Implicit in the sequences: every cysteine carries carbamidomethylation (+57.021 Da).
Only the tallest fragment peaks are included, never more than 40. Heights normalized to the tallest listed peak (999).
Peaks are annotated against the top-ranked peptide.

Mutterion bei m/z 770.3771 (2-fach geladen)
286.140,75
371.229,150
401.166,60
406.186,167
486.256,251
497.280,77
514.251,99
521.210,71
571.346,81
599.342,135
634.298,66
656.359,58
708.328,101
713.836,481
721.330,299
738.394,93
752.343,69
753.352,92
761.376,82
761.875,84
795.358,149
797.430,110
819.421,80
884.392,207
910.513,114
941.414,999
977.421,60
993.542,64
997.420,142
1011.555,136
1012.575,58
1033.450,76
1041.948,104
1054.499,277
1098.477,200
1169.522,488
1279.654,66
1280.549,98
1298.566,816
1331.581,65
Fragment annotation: 286.14 -> int. DIG; 371.23 -> b3; 406.19 -> y3; 486.26 -> b4; 521.21 -> y4; 571.35 -> a5; 599.34 -> b5; 634.30 -> y5; 656.36 -> b6; 713.84 -> y12^2; 721.33 -> y6; 761.38 -> prec-H2O^2; 761.88 -> prec-H2O^2+i; 819.42 -> b7; 884.39 -> y7; 941.41 -> y8; 1054.50 -> y9; 1169.52 -> y10; 1280.55 -> y11-H2O; 1298.57 -> y11
Possible identities:
- IKEDIGYSIDCAR [almost certain]
PTMs: only the fixed ones
Molecular formula: C65H106N18O23S
Share of listed intensity explained: 72%
Cleavages seen: 10 of 12
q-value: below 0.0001
Source protein: Uncharacterized protein (MXAN_2098, Q1DAJ7)
Location: 125-137
Taxon: Myxococcus xanthus
Precursor neutral mass: 1538.740 Da

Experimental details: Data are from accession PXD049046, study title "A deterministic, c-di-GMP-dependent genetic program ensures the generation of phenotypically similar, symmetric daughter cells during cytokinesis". This sample is of Myxococcus xanthus origin. Conditions of this sample: material: cells; treatment: biotin 100 µM and cephalexin 35 µg/ml; time: 4 h; medium: 1% CTT liquid medium; extract: streptavidin enrichment of biotinylated proteins, on-bead tryptic digest. Digestion was done with trypsin. The mass spectrometer used was Orbitrap Exploris 480, with HCD as the fragmentation method.